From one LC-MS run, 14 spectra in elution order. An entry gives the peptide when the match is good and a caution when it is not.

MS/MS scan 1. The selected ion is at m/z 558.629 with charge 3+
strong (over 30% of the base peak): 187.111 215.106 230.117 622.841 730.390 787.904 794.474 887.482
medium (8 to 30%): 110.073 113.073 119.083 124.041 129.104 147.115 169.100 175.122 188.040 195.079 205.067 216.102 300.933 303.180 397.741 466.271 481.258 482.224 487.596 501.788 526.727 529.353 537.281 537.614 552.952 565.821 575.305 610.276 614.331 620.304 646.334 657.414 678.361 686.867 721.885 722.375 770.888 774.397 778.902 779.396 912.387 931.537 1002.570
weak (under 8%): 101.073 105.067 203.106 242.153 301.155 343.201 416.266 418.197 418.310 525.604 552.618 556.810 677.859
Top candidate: VDSQNQAHHQLIQR
Confidence: 99%
PTMs: none | Backbone bonds with an ion: 13 of 13
Fragment assignments: 101.073: imm(Q); 110.073: imm(H); 175.122: y1; 187.111: a2; 215.106: b2; 216.102: internal SQ; 242.153: internal QL; 303.180: y2; 397.741: y6^2; 416.266: y3; 466.271: y7^2; 501.788: y8^2; 525.604: y13^3; 529.353: y4; 552.618: p-H2O^3; 552.952: p-NH3^3; 565.821: y9^2; 614.331: y10-NH3^2; 622.841: y10^2; 657.414: y5; 678.361: y11-NH3^2; 686.867: y11^2; 730.390: y12^2; 778.902: y13-H2O^2; 779.396: y13-NH3^2; 787.904: y13^2; 794.474: y6; 931.537: y7; 1002.570: y8
Another precursor seems to contribute: TQLQASANQR, charge 2, m/z 558.80; its peaks: 230.117: b2; 343.201: b3; 646.334: y6; 774.397: y7; 887.482: y8

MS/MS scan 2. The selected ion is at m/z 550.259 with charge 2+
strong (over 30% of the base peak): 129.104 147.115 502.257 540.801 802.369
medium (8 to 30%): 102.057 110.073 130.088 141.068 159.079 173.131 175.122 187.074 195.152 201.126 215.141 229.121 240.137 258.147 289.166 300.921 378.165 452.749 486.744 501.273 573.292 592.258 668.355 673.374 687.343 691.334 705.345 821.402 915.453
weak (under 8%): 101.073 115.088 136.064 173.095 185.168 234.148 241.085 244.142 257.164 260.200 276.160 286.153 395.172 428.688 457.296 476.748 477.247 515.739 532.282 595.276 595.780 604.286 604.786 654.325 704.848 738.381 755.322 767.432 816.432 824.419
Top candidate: AADHIGMDNR
Confidence: 90%
PTMs: none | Backbone bonds with an ion: 4 of 9
Fragment assignments: 110.073: imm(H); 115.088: a2; 175.122: y1; 289.166: y2; 395.172: b4; 592.258: y5; 705.345: y6

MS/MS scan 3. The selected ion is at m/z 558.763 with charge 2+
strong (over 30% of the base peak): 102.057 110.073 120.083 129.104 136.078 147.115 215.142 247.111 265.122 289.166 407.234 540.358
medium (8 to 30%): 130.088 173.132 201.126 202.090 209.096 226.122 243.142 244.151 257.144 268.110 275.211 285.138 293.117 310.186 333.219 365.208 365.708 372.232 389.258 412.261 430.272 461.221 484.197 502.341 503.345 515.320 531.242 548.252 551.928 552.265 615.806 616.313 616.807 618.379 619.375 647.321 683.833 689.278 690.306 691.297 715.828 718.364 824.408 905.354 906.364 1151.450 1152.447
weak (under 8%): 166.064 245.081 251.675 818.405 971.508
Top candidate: YENM(ox)GVPYK
Confidence: 85%
PTMs: oxidation on M4 | Backbone bonds with an ion: 3 of 8
Fragment assignments: 130.088: y1-NH3; 136.078: imm(Y); 147.115: y1; 265.122: a2; 293.117: b2; 407.234: y3; 824.408: y7

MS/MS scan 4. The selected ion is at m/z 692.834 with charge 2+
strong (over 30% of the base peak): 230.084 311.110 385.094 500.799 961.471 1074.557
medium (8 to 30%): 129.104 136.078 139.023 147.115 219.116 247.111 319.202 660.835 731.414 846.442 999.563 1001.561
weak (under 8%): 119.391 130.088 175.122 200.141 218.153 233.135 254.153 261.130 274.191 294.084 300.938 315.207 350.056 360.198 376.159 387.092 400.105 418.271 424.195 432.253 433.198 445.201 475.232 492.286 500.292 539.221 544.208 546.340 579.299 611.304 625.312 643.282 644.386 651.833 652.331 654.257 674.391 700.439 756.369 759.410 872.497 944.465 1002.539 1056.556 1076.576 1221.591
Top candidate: YM(ox)IDDGQQVTAK
Confidence: 99%
PTMs: oxidation on M2 | Backbone bonds with an ion: 10 of 11
Fragment assignments: 129.104: y1-H2O; 130.088: y1-NH3; 136.078: imm(Y); 147.115: y1; 200.141: y2-H2O; 218.153: y2; 247.111: b2-CH4SO; 311.110: b2; 319.202: y3; 360.198: b3-CH4SO; 376.159: internal M(ox)ID; 418.271: y4; 424.195: b3; 539.221: b4; 579.299: y11-CH4SO^2; 611.304: y11^2; 654.257: b5; 660.835: p-CH4SO^2; 674.391: y6; 731.414: y7; 846.442: y8; 961.471: y9; 1056.556: y10-H2O; 1074.557: y10; 1221.591: y11

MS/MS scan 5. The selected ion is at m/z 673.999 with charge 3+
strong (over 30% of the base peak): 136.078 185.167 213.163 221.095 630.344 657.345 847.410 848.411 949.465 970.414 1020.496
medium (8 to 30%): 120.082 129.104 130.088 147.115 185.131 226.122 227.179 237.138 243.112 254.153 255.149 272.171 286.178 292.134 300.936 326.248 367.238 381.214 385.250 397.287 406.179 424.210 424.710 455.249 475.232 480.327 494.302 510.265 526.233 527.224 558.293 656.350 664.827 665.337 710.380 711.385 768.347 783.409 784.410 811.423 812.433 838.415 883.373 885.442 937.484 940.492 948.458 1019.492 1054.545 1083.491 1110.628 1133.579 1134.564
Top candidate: LSSLHDQGVLSDEEYEAK
Confidence: 90%
PTMs: none | Backbone bonds with an ion: 7 of 17
Fragment assignments: 129.104: y1-H2O; 130.088: y1-NH3; 136.078: imm(Y); 147.115: y1; 510.265: y4; 768.347: y6; 838.415: b8; 883.373: y7; 937.484: b9; 970.414: y8; 1083.491: y9
Another precursor seems to contribute: YGANQTTDISFK, charge 2, m/z 672.83; its peaks: 221.095: b2; 292.134: b3; 406.179: b4; 494.302: y4; 710.380: y6; 811.423: y7

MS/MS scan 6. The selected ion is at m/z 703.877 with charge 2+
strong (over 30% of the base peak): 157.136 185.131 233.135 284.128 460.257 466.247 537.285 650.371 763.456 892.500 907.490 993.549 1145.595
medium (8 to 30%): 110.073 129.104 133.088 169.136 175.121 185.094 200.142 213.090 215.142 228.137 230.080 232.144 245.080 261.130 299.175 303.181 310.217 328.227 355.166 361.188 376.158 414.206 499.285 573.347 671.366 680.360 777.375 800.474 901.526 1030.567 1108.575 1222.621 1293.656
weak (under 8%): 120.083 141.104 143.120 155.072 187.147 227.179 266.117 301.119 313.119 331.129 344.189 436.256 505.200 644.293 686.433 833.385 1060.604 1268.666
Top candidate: LANDTELLAYQR
Confidence: 99%
PTMs: none | Backbone bonds with an ion: 11 of 11
Fragment assignments: 157.136: a2; 175.121: y1; 185.131: b2; 299.175: b3; 301.119: internal AND; 303.181: y2; 313.119: internal NDT-H2O; 331.129: internal NDT; 344.189: internal TEL; 414.206: b4; 466.247: y3; 537.285: y4; 644.293: b6; 650.371: y5; 763.456: y6; 892.500: y7; 993.549: y8; 1108.575: y9; 1222.621: y10; 1293.656: y11

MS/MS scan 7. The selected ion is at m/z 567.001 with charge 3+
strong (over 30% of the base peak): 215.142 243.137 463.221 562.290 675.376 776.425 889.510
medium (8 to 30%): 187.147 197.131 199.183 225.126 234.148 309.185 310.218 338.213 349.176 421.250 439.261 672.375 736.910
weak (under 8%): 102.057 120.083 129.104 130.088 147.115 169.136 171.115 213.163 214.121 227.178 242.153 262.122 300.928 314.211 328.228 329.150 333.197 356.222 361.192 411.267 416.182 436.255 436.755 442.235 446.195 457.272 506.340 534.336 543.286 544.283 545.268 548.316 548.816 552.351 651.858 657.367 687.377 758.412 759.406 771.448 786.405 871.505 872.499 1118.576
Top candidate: LIVAALTAKDDAEQLK
Confidence: 90%
PTMs: none | Backbone bonds with an ion: 5 of 15
Fragment assignments: 102.057: imm(E); 129.104: y1-H2O; 130.088: y1-NH3; 147.115: y1; 199.183: a2; 227.178: b2; 651.858: y12^2; 687.377: y13^2; 736.910: y14^2; 1118.576: y10

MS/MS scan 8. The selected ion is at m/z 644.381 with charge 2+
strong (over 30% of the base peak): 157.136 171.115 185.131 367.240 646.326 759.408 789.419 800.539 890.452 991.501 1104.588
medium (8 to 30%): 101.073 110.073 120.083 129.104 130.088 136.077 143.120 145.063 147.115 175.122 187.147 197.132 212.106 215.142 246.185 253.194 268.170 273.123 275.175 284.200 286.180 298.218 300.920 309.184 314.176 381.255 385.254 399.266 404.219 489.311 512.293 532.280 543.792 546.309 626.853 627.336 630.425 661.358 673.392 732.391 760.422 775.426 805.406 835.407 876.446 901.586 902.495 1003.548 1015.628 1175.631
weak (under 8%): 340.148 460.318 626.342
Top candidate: SGQNTGLGLTIVK
Confidence: 90%
PTMs: none | Backbone bonds with an ion: 8 of 12
Fragment assignments: 101.073: imm(Q); 129.104: y1-H2O; 130.088: y1-NH3; 145.063: b2; 147.115: y1; 246.185: y2; 273.123: b3; 460.318: y4; 630.425: y6; 800.539: y8; 901.586: y9; 1015.628: y10
Another precursor seems to contribute: IALTMLNQEQK, charge 2, m/z 644.85; its peaks: 185.131: b2; 275.175: y2; 298.218: b3; 399.266: b4; 404.219: y3; 532.280: y4; 646.326: y5; 759.408: y6; 890.452: y7; 991.501: y8; 1104.588: y9; 1175.631: y10

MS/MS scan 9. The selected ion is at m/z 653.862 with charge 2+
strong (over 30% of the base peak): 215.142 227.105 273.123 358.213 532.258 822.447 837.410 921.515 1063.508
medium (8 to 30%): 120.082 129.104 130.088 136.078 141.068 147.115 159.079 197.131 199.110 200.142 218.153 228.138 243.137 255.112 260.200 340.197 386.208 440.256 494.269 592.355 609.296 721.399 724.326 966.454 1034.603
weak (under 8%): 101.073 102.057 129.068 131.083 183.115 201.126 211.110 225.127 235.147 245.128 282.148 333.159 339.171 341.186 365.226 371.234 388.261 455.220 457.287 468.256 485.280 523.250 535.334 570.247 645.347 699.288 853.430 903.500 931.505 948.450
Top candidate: GTNIVTEGFQLK
Confidence: 99%
PTMs: none | Backbone bonds with an ion: 10 of 11
Fragment assignments: 101.073: imm(Q); 102.057: imm(E); 120.082: imm(F); 129.104: y1-H2O; 130.088: y1-NH3; 131.083: a2; 141.068: b2-H2O; 147.115: y1; 159.079: b2; 245.128: a3; 255.112: b3-H2O; 260.200: y2; 273.123: b3; 333.159: internal GFQ; 358.213: a4; 371.234: y3-NH3; 386.208: b4; 388.261: y3; 457.287: a5; 468.256: b5-NH3; 485.280: b5; 535.334: y4; 592.355: y5; 645.347: p-NH3^2; 721.399: y6; 822.447: y7; 903.500: y8-H2O; 921.515: y8; 1034.603: y9

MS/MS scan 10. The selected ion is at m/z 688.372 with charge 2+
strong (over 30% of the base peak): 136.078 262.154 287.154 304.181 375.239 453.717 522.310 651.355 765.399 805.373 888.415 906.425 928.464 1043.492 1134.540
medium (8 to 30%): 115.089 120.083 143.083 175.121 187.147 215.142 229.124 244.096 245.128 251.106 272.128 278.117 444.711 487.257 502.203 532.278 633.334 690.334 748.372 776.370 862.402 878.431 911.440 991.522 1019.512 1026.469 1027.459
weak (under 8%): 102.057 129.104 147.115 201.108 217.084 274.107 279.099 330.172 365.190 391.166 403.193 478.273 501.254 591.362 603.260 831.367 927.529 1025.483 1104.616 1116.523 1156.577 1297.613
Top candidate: AAEIDADVILM(ox)AK
Confidence: 90%
PTMs: oxidation on M11 | Backbone bonds with an ion: 7 of 12
Fragment assignments: 102.057: imm(E); 115.089: a2; 129.104: y1-H2O; 143.083: b2; 147.115: y1; 272.128: b3; 365.190: y3; 478.273: y4; 487.257: y9-H2O^2; 591.362: y5; 927.529: y9-CH4SO; 991.522: y9; 1104.616: y10
Another precursor seems to contribute: FRPMTGDTLDYNEFISR, charge 3, m/z 688.01; its peaks: 175.121: y1; 262.154: y2; 304.181: b2; 375.239: y3; 522.310: y4; 532.278: b4; 651.355: y5; 765.399: y6; 805.373: b7; 906.425: b8; 928.464: y7; 1019.512: b9; 1043.492: y8; 1134.540: b10; 1156.577: y9; 1297.613: b11

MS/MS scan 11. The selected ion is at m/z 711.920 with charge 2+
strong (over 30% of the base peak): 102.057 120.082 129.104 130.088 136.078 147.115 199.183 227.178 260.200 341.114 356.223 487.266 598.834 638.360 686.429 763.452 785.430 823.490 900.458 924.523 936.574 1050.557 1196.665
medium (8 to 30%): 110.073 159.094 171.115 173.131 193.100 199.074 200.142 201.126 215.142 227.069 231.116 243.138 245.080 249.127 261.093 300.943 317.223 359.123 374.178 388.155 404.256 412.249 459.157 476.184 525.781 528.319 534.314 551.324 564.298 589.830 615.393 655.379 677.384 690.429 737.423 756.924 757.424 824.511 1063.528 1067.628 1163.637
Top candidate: LLEMIHAQNLLK
Confidence: 99%
PTMs: none | Backbone bonds with an ion: 10 of 11
Fragment assignments: 102.057: imm(E); 110.073: imm(H); 129.104: y1-H2O; 130.088: y1-NH3; 147.115: y1; 199.183: a2; 215.142: internal LE-CO; 227.178: b2; 243.138: internal LE; 260.200: y2; 261.093: internal EM; 356.223: b3; 374.178: internal LEM; 412.249: y7^2; 487.266: b4; 525.781: b9^2; 534.314: y9^2; 589.830: y10-H2O^2; 598.834: y10^2; 615.393: y5; 655.379: y11^2; 686.429: y6; 823.490: y7; 936.574: y8; 1050.557: b9; 1067.628: y9; 1163.637: b10; 1196.665: y10
Another precursor seems to contribute: EDNYDFSFSGLK, charge 2, m/z 711.33; its peaks: 245.080: b2; 317.223: y3; 359.123: b3; 404.256: y4; 551.324: y5; 638.360: y6; 785.430: y7; 900.458: y8; 1063.528: y9

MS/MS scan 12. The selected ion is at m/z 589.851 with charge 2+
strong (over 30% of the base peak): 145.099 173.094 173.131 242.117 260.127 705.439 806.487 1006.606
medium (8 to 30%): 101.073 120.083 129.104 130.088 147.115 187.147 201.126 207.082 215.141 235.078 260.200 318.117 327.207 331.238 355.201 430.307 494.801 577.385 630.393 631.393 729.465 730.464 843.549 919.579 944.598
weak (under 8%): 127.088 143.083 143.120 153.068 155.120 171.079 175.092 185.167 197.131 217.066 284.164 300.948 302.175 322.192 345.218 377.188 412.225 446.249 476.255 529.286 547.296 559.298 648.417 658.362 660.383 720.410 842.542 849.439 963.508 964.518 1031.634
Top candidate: TASITGAFVALK
Confidence: 99%
PTMs: none | Backbone bonds with an ion: 9 of 11
Fragment assignments: 120.083: imm(F); 129.104: y1-H2O; 130.088: y1-NH3; 145.099: a2; 147.115: y1; 173.094: b2; 173.131: internal SI-CO; 187.147: internal IT-CO; 197.131: internal IT-H2O; 201.126: internal SI; 215.141: internal IT; 242.117: b3-H2O; 260.127: b3; 260.200: y2; 284.164: internal SIT-H2O; 302.175: internal SIT; 331.238: y3; 355.201: b4-H2O; 377.188: internal TGAF; 430.307: y4; 494.801: y10-H2O^2; 631.393: y6-NH3; 648.417: y6; 705.439: y7; 806.487: y8; 919.579: y9; 1006.606: y10

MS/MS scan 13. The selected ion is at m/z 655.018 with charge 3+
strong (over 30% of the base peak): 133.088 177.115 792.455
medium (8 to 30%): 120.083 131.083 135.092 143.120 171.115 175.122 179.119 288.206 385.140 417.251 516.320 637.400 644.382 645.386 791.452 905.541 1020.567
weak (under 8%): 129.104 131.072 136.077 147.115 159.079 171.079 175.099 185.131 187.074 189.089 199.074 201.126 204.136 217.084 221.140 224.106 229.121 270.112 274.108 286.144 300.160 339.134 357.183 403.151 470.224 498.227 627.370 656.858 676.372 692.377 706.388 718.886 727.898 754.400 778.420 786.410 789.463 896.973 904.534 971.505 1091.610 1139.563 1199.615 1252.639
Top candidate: AVADVAALLESHPQEIGDK
Confidence: 90%
PTMs: none | Backbone bonds with an ion: 8 of 18
Fragment assignments: 129.104: y1-H2O; 143.120: a2; 147.115: y1; 171.115: b2; 357.183: b4; 718.886: y13^2; 754.400: y14^2; 786.410: y7; 896.973: y17^2; 1139.563: y10; 1252.639: y11
Another precursor seems to contribute: ESADLFQVEIR, charge 2, m/z 653.84; its peaks: 175.122: y1; 217.084: b2; 288.206: y2; 403.151: b4; 417.251: y3; 516.320: y4; 644.382: y5; 791.452: y6; 904.534: y7

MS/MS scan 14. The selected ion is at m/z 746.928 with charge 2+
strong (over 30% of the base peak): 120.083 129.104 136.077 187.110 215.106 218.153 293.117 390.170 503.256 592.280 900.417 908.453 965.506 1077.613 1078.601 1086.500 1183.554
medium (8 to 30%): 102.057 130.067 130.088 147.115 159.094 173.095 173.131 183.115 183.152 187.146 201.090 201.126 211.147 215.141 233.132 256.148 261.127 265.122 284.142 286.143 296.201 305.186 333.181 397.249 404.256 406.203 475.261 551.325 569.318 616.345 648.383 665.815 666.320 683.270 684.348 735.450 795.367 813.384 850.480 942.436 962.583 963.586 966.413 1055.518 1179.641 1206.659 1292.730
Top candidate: VTITLDTTGPSLFK
Confidence: 45%
Runners-up: VTLTLDTTGPSLFK (45%)
Fragment assignments, taking the likeliest candidate: 120.083: imm(F); 129.104: y1-H2O; 130.088: y1-NH3; 147.115: y1; 173.131: a2; 183.115: b2-H2O; 201.126: b2; 296.201: b3-H2O; 397.249: b4-H2O; 648.383: y6; 850.480: y8; 965.506: y9; 1078.601: y10; 1179.641: y11; 1292.730: y12

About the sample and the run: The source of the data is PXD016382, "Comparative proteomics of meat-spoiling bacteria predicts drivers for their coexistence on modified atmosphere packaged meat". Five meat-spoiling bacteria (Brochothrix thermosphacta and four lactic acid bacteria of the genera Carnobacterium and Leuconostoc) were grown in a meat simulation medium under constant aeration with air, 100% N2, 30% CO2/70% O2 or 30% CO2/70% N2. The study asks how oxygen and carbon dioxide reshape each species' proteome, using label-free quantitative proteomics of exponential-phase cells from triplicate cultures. Sample details: material: bacterial cells; medium: meat simulation medium; time: exponential growth phase. Protease: trypsin. Acquisition: HCD on Q Exactive HF-X.